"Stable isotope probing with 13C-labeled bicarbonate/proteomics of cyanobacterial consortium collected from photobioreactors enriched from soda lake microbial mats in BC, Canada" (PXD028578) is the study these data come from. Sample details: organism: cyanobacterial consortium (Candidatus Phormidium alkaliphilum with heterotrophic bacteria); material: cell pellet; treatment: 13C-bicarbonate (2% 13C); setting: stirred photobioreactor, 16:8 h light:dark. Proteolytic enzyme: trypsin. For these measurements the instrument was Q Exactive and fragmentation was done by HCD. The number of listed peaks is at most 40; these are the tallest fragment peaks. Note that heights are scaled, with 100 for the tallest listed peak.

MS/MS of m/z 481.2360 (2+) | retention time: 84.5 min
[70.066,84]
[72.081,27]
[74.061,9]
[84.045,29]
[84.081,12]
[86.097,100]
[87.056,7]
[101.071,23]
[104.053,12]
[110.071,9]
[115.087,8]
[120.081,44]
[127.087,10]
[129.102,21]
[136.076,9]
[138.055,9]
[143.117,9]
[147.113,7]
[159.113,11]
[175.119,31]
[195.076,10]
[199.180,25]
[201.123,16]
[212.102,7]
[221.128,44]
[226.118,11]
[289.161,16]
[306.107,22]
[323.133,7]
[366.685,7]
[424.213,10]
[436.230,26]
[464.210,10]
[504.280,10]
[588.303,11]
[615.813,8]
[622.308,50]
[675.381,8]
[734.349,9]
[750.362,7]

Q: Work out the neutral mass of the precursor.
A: Result 960.457 Da; calc: (m/z − 1.00728) × 2.

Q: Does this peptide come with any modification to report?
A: None to report.

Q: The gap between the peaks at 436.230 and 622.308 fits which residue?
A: The interval measures 186.078 and matches tryptophan (W), residue mass 186.079.

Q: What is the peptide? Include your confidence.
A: NPQWFNR, probability 0.99

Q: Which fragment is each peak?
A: 70.066 P immonium | 84.045 Q-NH3 immonium | 87.056 a1+ | 101.071 Q immonium | 120.081 F immonium | 175.119 y1+ | 195.076 b2-NH3+ | 212.102 b2+ | 289.161 y2+ | 323.133 b3-NH3+ | 424.213 y6++ | 436.230 y3+ | 622.308 y4+ | 750.362 y5+

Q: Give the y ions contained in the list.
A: y1, y2, y3, y4, y5 and y6.

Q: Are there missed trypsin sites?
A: No missed cleavages.